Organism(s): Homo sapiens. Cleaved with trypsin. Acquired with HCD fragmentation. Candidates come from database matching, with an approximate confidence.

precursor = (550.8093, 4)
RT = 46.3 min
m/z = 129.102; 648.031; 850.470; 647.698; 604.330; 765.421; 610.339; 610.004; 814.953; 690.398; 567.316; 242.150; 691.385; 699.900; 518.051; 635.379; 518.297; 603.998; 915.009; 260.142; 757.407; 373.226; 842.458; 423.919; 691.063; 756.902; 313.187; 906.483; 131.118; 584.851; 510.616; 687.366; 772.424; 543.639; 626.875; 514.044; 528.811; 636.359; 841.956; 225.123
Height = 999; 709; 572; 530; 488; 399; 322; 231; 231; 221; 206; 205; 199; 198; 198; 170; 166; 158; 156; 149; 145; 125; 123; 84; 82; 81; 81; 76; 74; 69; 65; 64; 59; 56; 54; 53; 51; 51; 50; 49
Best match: MKLQAVMETLLQRQQRAR - very strong, 99%
Modified residues: none
Formula: C92H166N32O26S2
Mass error: -0.5 ppm
Intensity explained: 68%
Protein's organism: Homo sapiens
Order taken from the database: L10-R18
Peak annotations:
242.150 → int(LQ)
260.142 → b2
313.187 → int(LQA)
373.226 → b3
423.919 → y10³⁺
510.616 → y12³⁺
518.051 → y17⁴⁺
518.297 → y17⁴⁺ iso1
543.639 → y13³⁺
567.316 → y14³⁺
584.851 → y9²⁺
610.004 → y15³⁺
610.339 → y15³⁺ iso1
635.379 → y10²⁺
647.698 → y16³⁺
648.031 → y16³⁺ iso1
690.398 → y17³⁺
691.385 → y11-NH3²⁺
699.900 → y11²⁺
756.902 → y12-NH3²⁺
757.407 → y12-NH3²⁺ iso1
765.421 → y12²⁺
814.953 → y13²⁺
841.956 → y14-NH3²⁺
850.470 → y14²⁺